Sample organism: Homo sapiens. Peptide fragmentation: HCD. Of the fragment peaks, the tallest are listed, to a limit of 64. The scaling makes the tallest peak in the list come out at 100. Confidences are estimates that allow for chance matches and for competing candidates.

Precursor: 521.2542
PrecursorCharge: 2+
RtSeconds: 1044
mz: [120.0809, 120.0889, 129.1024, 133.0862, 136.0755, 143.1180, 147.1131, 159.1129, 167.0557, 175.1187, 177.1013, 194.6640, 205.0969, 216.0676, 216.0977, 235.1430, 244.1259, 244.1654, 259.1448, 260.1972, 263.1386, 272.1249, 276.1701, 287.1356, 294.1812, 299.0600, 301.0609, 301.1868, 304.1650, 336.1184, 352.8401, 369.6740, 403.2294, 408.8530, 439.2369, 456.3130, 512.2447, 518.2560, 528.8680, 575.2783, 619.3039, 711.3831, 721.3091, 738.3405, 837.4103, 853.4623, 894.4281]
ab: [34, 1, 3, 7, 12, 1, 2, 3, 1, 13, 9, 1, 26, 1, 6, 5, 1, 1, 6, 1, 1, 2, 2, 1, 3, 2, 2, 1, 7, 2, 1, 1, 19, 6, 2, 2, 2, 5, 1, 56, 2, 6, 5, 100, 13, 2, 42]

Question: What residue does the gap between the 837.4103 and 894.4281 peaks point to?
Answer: The interval measures 57.0178 and matches glycine (G), residue mass 57.0215.

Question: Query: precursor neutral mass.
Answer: 1040.494 Da, calculated as (m/z − 1.00728) × 2.

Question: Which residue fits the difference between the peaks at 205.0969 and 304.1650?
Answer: The step is 99.0681; valine (V) has residue mass 99.0684 and matches it.

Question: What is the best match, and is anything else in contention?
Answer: FGVYGDVQ[+0.9840]R - almost certain, 99%

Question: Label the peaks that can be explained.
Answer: 738.34 [b7], 575.28 [y5], 894.43 [y8], 120.08 [Imm-F], 205.10 [b2], 403.23 [y3], 837.41 [y7], 175.12 [y1], 136.08 [Imm-Y], 177.10 [a2], 304.17 [b3], 518.26 [y4], 235.14 [int VY-CO], 721.31 [y6-NH3], 336.12 [int YGD], 512.24 [parent-H2O^2], 272.12 [int GDV], 276.17 [a3], 369.67 [y6^2], 263.14 [int VY], 287.14 [y2-NH3]

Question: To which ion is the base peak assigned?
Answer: m/z 738.3405 is identified as b7, representing the first 7 residues (FGVYGDV), charge 1+.

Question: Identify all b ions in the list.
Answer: b2, b3 and b7.

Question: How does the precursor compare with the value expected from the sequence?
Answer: Error in ppm: +1.1 (calculated m/z 521.2536).

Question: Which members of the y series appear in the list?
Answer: y1, y3, y4, y5, y6, y7 and y8.